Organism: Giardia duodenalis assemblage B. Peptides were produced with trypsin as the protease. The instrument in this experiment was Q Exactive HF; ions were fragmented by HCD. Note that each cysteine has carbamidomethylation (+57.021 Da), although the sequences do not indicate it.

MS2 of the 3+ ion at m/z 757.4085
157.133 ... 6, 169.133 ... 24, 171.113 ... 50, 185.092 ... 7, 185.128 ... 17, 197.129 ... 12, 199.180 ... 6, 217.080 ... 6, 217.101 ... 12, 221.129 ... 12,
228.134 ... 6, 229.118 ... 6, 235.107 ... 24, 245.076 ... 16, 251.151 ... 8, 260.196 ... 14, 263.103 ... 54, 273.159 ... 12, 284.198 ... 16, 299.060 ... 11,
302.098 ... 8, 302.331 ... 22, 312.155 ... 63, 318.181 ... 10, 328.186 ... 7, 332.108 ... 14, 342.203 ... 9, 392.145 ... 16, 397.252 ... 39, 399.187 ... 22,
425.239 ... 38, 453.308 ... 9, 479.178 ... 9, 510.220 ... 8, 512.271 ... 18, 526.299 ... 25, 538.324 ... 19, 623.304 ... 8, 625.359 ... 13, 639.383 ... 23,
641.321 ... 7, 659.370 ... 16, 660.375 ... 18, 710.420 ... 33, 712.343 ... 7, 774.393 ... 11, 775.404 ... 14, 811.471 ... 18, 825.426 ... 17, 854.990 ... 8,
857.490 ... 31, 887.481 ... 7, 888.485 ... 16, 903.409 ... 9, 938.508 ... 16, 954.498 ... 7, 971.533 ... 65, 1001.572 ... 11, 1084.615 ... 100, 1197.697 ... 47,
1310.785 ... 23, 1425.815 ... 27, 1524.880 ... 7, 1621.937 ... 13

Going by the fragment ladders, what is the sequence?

Precursor at m/z 757.4085 and 3+, hence neutral mass 2269.204 Da.

y fragments, read from the C-terminus, starting with one water and one proton (19.018):
y2 260.196: +241.178 = a gap that could be K + L/I
y3 397.252: +137.056 = H
y4 526.299: +129.047 = E
y5 639.383: +113.084 = L/I
y6 710.420: +71.037 = A
y7 857.490: +147.070 = F
y8 971.533: +114.043 = N
y9 1084.615: +113.082 = L/I
y10 1197.697: +113.082 = L/I
y11 1310.785: +113.088 = L/I
y12 1425.815: +115.030 = D
y13 1524.880: +99.065 = V
y14 1621.937: +97.057 = P
Delta mass, final y ion to intact peptide (MH+): 648.27 = a gap, not read here

The b ions, taken from the N-terminus, build up from a proton (1.007):
b2 171.113: +170.106 = a gap that could be A + V, or G + L/I
b3 318.181: +147.068 = F

The complement of y 1621.937 lies 331.10 from b 318.181: a gap, not read here

Partial sequence: <gap 170.106>F<gap 331.10>PVDLLLNFALEH<gap 241.178>. Each L may be isoleucine.

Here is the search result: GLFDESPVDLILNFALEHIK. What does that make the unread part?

GL weighs 170.106, for the gap of 170.106.
DES weighs 331.102, for the gap of 331.10.
IK weighs 241.179, for the gap of 241.178.
Its calculated mass is 2269.199 Da, and the precursor gives 2269.204.

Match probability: 99%
Ions assigned: 157.133 AL-CO internal, 169.133 PV-CO internal, 171.113 b2+, 185.092 SP internal, 185.128 AL internal, 197.129 PV internal, 217.080 ES internal, 228.134 LN internal, 229.118 DL internal, 235.107 FD-CO internal, 245.076 DE internal, 251.151 HI internal, 260.196 y2+, 263.103 FD internal, 312.155 PVD internal, 318.181 b3+, 328.186 VDL internal, 332.108 DES internal, 342.203 DLI internal, 392.145 FDE internal, 397.252 y3+, 399.187 SPVD internal, 425.239 PVDL internal, 479.178 FDES internal, 526.299 y4+, 538.324 PVDLI internal, 639.383 y5+, 710.420 y6+, 811.471 y14++, 854.990 y15++, 857.490 y7+, 954.498 y8-NH3+, 971.533 y8+, 1084.615 y9+, 1197.697 y10+, 1310.785 y11+, 1425.815 y12+, 1524.880 y13+, 1621.937 y14+